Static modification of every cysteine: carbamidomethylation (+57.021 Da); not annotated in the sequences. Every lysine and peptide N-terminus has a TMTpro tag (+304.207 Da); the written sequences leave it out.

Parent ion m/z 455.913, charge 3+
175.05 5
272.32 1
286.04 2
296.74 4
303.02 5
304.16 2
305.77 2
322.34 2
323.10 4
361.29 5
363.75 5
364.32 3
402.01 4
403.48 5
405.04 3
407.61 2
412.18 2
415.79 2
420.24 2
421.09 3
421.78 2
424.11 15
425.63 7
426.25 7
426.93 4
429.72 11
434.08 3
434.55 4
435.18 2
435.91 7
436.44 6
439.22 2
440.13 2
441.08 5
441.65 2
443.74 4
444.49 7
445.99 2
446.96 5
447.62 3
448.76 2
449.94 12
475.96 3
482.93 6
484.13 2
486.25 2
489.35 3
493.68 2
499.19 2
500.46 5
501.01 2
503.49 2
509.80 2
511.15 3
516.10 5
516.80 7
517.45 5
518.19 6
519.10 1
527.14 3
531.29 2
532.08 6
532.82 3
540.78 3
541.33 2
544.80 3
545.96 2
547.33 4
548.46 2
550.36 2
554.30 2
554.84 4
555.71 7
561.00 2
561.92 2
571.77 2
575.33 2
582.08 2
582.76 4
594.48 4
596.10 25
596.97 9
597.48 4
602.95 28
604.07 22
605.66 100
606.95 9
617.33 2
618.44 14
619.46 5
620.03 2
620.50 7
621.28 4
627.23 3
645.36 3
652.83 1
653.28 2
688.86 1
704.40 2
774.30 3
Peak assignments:
596.10: b7²⁺
449.94: parent-H2O³⁺
175.05: y1
774.30: y6
645.36: y5
Leading candidate: MREENVQR
ID confidence: 0.99
Alternative assignments: none in contention
Mods: only the fixed ones
Backbone bonds with an ion: 3 of 7
Order not fixed by the main ion series: M1-R2, E4-Q7

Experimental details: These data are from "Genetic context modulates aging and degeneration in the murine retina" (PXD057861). The sample was obtained from Mus musculus. Recorded for this sample: material: retina; mixed conditions: nine mouse strains at 4, 12 and 18 months, both sexes, plus pooled carrier channel. Peptides were produced with trypsin as the protease. The peptide ions were fragmented by CID; the mass spectrometer was Orbitrap Eclipse. The fragment scans are low resolution (about ±0.5 m/z).